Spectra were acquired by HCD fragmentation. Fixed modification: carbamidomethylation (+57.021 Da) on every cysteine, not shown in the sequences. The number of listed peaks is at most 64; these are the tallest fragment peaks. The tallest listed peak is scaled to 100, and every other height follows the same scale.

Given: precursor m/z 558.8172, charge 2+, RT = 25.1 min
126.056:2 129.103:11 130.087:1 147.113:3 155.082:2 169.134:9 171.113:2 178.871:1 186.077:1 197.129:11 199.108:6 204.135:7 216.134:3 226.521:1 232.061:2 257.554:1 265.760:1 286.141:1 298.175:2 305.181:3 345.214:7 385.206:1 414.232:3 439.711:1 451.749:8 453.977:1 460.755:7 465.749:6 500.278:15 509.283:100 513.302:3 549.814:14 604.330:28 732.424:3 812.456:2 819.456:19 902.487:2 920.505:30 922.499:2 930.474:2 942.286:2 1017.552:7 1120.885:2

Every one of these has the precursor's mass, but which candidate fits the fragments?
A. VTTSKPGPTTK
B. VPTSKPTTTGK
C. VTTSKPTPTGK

Option B.

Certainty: 0.99
Peak identities: 129.10 is y1-H2O, 130.09 is y1-NH3, 147.11 is y1, 169.13 is a2, 171.11 is internal-PT-CO, 197.13 is b2, 199.11 is internal-PT, 204.14 is y2, 216.13 is internal-SK, 286.14 is internal-PTS, 298.18 is b3, 305.18 is y3, 385.21 is b4, 414.23 is internal-PTSK, 451.75 is y9-H2O²⁺, 460.76 is y9²⁺, 500.28 is y10-H2O²⁺, 509.28 is y10²⁺, 513.30 is b5, 549.81 is prec-H2O²⁺, 604.33 is y6, 732.42 is y7, 812.46 is b8, 819.46 is y8, 902.49 is y9-H2O, 920.51 is y9, 1017.55 is y10